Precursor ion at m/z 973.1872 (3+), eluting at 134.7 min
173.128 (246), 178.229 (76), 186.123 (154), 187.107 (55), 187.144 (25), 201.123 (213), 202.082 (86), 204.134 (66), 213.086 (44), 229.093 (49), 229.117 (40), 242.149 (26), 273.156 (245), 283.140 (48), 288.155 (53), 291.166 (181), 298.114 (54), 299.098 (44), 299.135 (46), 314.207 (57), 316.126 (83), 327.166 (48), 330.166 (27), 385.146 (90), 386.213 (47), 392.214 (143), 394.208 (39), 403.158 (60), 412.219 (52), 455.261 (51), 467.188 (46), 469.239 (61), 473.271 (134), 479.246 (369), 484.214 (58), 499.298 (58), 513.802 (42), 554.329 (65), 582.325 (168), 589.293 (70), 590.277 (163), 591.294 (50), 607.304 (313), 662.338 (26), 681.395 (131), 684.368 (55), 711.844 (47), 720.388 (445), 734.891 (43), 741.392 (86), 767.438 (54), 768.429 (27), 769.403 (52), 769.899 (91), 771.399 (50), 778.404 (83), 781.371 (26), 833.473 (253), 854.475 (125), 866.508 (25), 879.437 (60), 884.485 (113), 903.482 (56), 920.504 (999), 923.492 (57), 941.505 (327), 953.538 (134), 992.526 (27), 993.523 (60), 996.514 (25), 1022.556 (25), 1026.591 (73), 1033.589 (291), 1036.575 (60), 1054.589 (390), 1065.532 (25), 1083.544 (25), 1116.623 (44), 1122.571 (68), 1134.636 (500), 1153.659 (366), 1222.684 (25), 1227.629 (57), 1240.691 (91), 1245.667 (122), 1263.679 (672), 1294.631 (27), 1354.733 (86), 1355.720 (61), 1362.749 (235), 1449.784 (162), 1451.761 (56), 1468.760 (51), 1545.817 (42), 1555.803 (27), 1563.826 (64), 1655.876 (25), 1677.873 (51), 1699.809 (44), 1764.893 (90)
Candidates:
1. SLSGKPGGSLGIVSNNSVETISLLQSTSGK (confidence 0.99)
PTMs: none
Calculated monoisotopic mass: 2916.5404 Da
Error: -0.2 ppm
Share of listed intensity explained: 81%
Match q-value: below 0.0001
Protein match: Zinc finger protein 281 (Znf281, Q99LI5)
Position in protein: 491-520
Taxon: Mus musculus
Order taken from the database: S1-L2, G4-K5, P6-G8, G29-K30
Labelled peaks: y9 = 920.504, y12 = 1263.679, y11 = 1134.636, y7 = 720.388, b12 = 1054.589, y5 = 479.246, b13 = 1153.659, b11 = 941.505, y6 = 607.304, y10 = 1033.589, y8 = 833.473, a2 = 173.128, y3-18 = 273.156, y13 = 1362.749, b2 = 201.123, y3 = 291.166, y6-17 = 590.277, y14 = 1449.784, y2-18 = 186.123, y4 = 392.214, b5 = 473.271, y12-18 = 1245.667, b10 = 884.485, b14 = 1240.691, b17-17^2 = 769.899, y17 = 1764.893, int. SN = 202.082, b15 = 1354.733, b17^2 = 778.404, int. SNN = 316.126, a12 = 1026.591, y6-18 = 589.293, y2 = 204.134, y15 = 1563.826, int. PGGSLG = 469.239, int. SNNS = 403.158, b12-18 = 1036.575, int. ISL = 314.207, b11-18 = 923.492, b16-17 = 1451.761, y9-17 = 903.482, y2-17 = 187.107, b8 = 684.368, int. SNN-18 = 298.114, b3 = 288.155, int. PGGSL = 412.219, b17-18^2 = 769.403, b5-18 = 455.261, y16 = 1677.873, b9 = 771.399, int. NN = 229.093, b4-18 = 327.166, int. PGGS = 299.135, y11-18 = 1116.623, b16^2 = 734.891, y15-18 = 1545.817, int. VE = 229.117, int. VET = 330.166, b17 = 1555.803, int. LQ = 242.149, b14-18 = 1222.684

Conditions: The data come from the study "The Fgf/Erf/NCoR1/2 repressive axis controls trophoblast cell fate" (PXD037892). Organism(s): Mus musculus. Conditions of this sample: strain: TSGFP trophoblast stem cell line; material: trophoblast stem cells; genotype: Tbl1x-3xFlag overexpression; treatment: PD0325901; dose: 3 µM; extract: anti-FLAG co-immunoprecipitation of nuclear extract, on-bead digest; method: Orbitrap Fusion Lumos. Enzymatic digestion was performed using trypsin. Fragmentation | HCD.